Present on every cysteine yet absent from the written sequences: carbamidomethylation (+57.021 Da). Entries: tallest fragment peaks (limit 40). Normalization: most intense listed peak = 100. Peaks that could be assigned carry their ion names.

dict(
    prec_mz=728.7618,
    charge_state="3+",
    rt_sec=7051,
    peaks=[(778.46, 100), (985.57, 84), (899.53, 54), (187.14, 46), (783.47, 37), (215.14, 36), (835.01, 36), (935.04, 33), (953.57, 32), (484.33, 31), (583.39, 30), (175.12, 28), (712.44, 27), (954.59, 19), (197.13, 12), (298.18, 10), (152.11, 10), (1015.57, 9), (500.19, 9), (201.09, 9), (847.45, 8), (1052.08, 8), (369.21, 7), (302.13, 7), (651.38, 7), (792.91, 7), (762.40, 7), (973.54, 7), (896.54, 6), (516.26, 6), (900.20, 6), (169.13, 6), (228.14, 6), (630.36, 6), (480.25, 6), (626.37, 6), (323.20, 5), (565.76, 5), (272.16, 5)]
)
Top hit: no confident match
Measured neutral mass: 2183.264 Da

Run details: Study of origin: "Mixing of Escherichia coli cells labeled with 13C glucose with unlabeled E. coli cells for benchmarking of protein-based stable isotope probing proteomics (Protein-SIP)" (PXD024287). The sample material stems from Escherichia coli. Benchmark for protein-based stable isotope probing (Protein-SIP) algorithms. Escherichia coli was grown to near-complete labeling on M9 glucose in which 1% or 10% of the glucose was single-carbon (13C2) or fully labeled (13C1-6) 13C glucose, in triplicate cultures. Labeled cells were then mixed with unlabeled cells at fixed ratios (50% to 99% unlabeled) to test quantification of partial labeling. The sample: strain: K-12; material: cell pellet; medium: M9 minimal medium with glucose. Digested with trypsin. Recorded with HCD fragmentation (instrument: Q Exactive Plus).